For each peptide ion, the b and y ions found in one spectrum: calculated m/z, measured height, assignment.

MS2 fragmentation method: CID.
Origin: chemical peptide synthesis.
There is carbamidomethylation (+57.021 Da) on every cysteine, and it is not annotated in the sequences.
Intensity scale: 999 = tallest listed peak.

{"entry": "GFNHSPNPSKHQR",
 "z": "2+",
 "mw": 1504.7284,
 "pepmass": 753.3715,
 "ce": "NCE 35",
 "peaks": [[303.18, 34, "y2"], [319.14, 20, "b3"], [440.24, 195, "y3"], [456.20, 22, "b4"], [482.26, 30, "y8 2+"], [525.78, 160, "y9 2+"], [543.23, 999, "b5"], [568.33, 15, "y4"], [594.31, 109, "y10 2+"], [602.29, 7, "b11 2+"], [640.28, 53, "b6"], [651.33, 120, "y11 2+"], [655.36, 37, "y5"], [938.41, 14, "b9"], [963.51, 893, "y8"], [1050.54, 322, "y9"], [1066.51, 69, "b10"], [1203.57, 15, "b11"], [1331.62, 51, "b12"]]}

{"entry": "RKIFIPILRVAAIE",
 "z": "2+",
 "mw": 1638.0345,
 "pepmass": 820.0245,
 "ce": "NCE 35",
 "peaks": [[261.14, 37, "y2"], [285.20, 44, "b2"], [332.18, 45, "y3"], [386.24, 27, "y7 2+"], [398.29, 22, "b3"], [403.22, 31, "y4"], [434.79, 49, "b7 2+"], [491.31, 42, "y9 2+"], [491.33, 42, "b8 2+"], [502.29, 95, "y5"], [545.36, 146, "b4"], [547.85, 36, "y10 2+"], [569.38, 220, "b9 2+"], [621.38, 60, "y11 2+"], [654.44, 290, "b11 2+"], [658.39, 360, "y6"], [658.44, 360, "b5"], [677.93, 78, "y12 2+"], [689.96, 779, "b12 2+"], [741.97, 121, "y13 2+"], [746.50, 999, "b13 2+"], [755.49, 779, "b6"], [771.47, 181, "y7"], [868.58, 112, "b7"], [884.56, 74, "y8"], [981.61, 825, "y9"], [981.66, 825, "b8"], [1094.69, 158, "y10"], [1137.76, 85, "b9"], [1236.83, 12, "b10"], [1241.76, 255, "y11"], [1307.87, 39, "b11"], [1354.85, 287, "y12"], [1378.90, 55, "b12"], [1482.94, 284, "y13"], [1491.99, 29, "b13"]]}

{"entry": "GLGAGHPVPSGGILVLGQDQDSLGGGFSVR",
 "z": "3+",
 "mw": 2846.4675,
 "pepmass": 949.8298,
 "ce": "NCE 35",
 "peaks": [[274.19, 9, "y2"], [299.17, 4, "b4"], [340.18, 6, "y7 2+"], [356.19, 5, "b5"], [361.22, 168, "y3"], [396.72, 8, "y8 2+"], [437.23, 3, "b10 2+"], [440.24, 11, "y9 2+"], [465.74, 9, "b11 2+"], [493.25, 26, "b6"], [494.25, 14, "b12 2+"], [508.29, 91, "y4"], [550.80, 36, "b13 2+"], [561.78, 18, "y11 2+"], [565.31, 156, "y5"], [590.30, 15, "b7"], [607.34, 242, "b14 2+"], [619.29, 8, "y12 2+"], [622.33, 310, "y6"], [656.87, 495, "b15 2+"], [679.35, 769, "y7"], [683.32, 38, "y13 2+"], [689.37, 104, "b8"], [711.83, 170, "y14 2+"], [713.41, 324, "b16 2+"], [741.92, 172, "b17 2+"], [768.38, 209, "y15 2+"], [786.43, 14, "b9"], [792.44, 188, "y8"], [805.95, 173, "b18 2+"], [817.91, 35, "y16 2+"], [863.47, 243, "b19 2+"], [873.46, 36, "b10"], [874.45, 42, "y17 2+"], [879.47, 223, "y9"], [927.50, 255, "b20 2+"], [930.48, 39, "b11"], [959.51, 6, "y19 2+"], [985.01, 216, "b21 2+"], [987.50, 35, "b12"], [994.50, 142, "y10"], [1028.53, 260, "b22 2+"], [1031.53, 7, "y21 2+"], [1080.06, 109, "y22 2+"], [1085.07, 999, "b23 2+"], [1100.58, 102, "b13"], [1113.58, 451, "b24 2+"], [1122.55, 157, "y11"], [1129.59, 5, "y23 2+"], [1142.09, 279, "b25 2+"], [1170.60, 202, "b26 2+"], [1178.12, 17, "y24 2+"], [1213.67, 87, "b14"], [1237.58, 195, "y12"], [1244.14, 811, "b27 2+"], [1246.65, 23, "y25 2+"], [1275.16, 8, "y26 2+"], [1287.65, 169, "b28 2+"], [1310.68, 8, "y27 2+"], [1312.74, 145, "b15"], [1337.19, 449, "b29 2+"], [1339.19, 15, "y28 2+"], [1365.64, 94, "y13"], [1395.73, 1, "y29 2+"], [1422.66, 369, "y14"], [1425.82, 150, "b16"], [1482.84, 53, "b17"], [1535.74, 95, "y15"], [1610.90, 5, "b18"], [1634.81, 19, "y16"], [1725.93, 15, "b19"], [1747.90, 2, "y17"]]}

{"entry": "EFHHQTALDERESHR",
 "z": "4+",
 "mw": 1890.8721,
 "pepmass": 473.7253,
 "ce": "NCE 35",
 "peaks": [[156.59, 1, "y2 2+"], [175.12, 89, "y1"], [184.42, 2, "b4 3+"], [200.11, 7, "y3 2+"], [207.59, 1, "b3 2+"], [227.10, 3, "b5 3+"], [276.12, 16, "b4 2+"], [277.12, 21, "b2"], [284.46, 2, "b7 3+"], [310.15, 4, "y7 3+"], [312.18, 4, "y2"], [322.16, 1, "b8 3+"], [340.15, 28, "b5 2+"], [342.68, 148, "y5 2+"], [347.84, 35, "y8 3+"], [371.52, 10, "y9 3+"], [390.67, 50, "b6 2+"], [399.21, 197, "y3"], [403.52, 71, "b10 3+"], [405.20, 142, "y10 3+"], [407.20, 57, "y6 2+"], [414.18, 55, "b3"], [426.19, 81, "b7 2+"], [447.89, 150, "y11 3+"], [455.55, 37, "b11 3+"], [482.74, 37, "b8 2+"], [493.57, 262, "y12 3+"], [498.56, 12, "b12 3+"], [521.26, 503, "y8 2+"], [528.25, 52, "y4"], [539.26, 283, "y13 3+"], [540.25, 999, "b9 2+"], [551.24, 54, "b4"], [556.78, 455, "y9 2+"], [573.26, 73, "b14 3+"], [588.28, 99, "y14 3+"], [604.77, 50, "b10 2+"], [607.30, 259, "y10 2+"], [671.33, 79, "y11 2+"], [679.29, 9, "b5"], [682.82, 2, "b11 2+"], [684.35, 5, "y5"], [739.86, 4, "y12 2+"], [780.34, 10, "b6"], [790.86, 7, "b13 2+"], [808.39, 1, "y13 2+"], [813.40, 2, "y6"], [851.38, 5, "b7"], [859.39, 2, "b14 2+"], [964.46, 2, "b8"]]}

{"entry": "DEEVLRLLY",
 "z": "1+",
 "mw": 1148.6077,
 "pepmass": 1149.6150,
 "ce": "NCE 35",
 "peaks": [[374.12, 24, "b3"], [408.25, 1, "y3"], [473.19, 40, "b4"], [564.35, 20, "y4"], [586.27, 31, "b5"], [677.43, 25, "y5"], [742.37, 141, "b6"], [776.50, 222, "y6"], [855.46, 63, "b7"], [905.55, 283, "y7"], [968.54, 246, "b8"], [1034.59, 999, "y8"]]}